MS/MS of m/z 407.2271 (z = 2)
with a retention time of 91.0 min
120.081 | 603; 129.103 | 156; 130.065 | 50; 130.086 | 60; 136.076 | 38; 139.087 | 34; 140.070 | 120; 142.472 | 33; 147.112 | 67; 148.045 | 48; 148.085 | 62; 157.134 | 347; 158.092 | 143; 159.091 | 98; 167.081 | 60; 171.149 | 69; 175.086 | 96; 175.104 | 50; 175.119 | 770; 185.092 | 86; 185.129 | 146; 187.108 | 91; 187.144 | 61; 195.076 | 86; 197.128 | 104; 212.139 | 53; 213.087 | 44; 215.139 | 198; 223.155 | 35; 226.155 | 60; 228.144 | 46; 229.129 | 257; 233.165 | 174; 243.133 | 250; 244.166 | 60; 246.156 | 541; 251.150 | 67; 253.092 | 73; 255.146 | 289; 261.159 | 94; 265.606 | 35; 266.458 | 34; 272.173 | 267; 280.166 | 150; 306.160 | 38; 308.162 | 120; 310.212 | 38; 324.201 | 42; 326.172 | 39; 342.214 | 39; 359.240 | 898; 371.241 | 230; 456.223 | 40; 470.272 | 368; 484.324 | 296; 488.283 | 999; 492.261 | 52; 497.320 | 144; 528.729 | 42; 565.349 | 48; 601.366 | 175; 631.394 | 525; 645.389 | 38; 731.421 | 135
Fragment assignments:
175.12: y1
246.16: y2
359.24: y3
488.28: y4
601.37: y5
213.09: b2
326.17: b3
158.09: y1-NH3
228.14: y2-H2O
229.13: y2-NH3
342.21: y3-NH3
470.27: y4-H2O
195.08: b2-H2O
308.16: b3-H2O
185.09: a2
157.13: int(LA-CO)
185.13: int(LA)
187.14: int(TL-CO)
197.13: int(TL-H2O)
215.14: int(TL)
243.13: int(LE)
Best hit: [Gln->pyro-Glu]-QTLELAR
P(correct): 70%
Close rivals: [Gln->pyro-Glu]-QTLEIAR (confidence 30%)
These differ only by I and L, which have the same mass.

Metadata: This sample is of Homo sapiens origin. Conditions of this sample: strain: HEK293T; material: cells; genotype: 3x-FLAG-viperin overexpression; treatment: anti-FLAG pull-down; extract: anti-FLAG immunoprecipitation. The peptides result from digestion with trypsin. The mass spectrometer used was Orbitrap Fusion, with HCD as the fragmentation method.